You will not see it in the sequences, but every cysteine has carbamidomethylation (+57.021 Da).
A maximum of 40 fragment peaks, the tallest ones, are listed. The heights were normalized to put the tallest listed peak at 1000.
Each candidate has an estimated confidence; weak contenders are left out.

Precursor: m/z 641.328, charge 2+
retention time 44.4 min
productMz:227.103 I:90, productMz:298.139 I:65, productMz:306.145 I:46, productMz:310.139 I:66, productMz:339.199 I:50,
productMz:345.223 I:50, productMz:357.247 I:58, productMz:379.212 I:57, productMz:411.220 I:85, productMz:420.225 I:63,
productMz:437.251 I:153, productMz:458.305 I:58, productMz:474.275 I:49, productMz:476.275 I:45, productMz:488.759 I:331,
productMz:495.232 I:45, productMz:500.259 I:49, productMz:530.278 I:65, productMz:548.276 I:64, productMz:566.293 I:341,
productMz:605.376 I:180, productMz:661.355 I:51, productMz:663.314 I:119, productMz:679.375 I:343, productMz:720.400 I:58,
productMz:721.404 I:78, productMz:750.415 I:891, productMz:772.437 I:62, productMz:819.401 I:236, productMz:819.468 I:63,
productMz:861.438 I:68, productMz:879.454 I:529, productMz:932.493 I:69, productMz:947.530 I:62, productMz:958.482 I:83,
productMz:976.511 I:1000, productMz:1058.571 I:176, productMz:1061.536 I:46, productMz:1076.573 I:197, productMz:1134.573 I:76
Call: FGTPEALEYVR (99%)
Modifications: none
Formula: C59H88N14O18
Intensity explained: 66%
Observed mass: 1280.641 Da
Labelled peaks:
227.103,internal-PE
298.139,internal-PEA
306.145,b3
411.220,internal-PEAL
420.225,y3-NH3
437.251,y3
488.759,y8++
530.278,y9-H2O++
566.293,y4
679.375,y5
750.415,y6
879.454,y7
976.511,y8
1134.573,y10

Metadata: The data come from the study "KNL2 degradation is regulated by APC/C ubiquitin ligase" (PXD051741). Sample source (organism): Arabidopsis thaliana. Recorded for this sample: extract: IgG bead affinity purification, in-gel tryptic digest. Digestion protease: trypsin. The peptides were measured on maXis.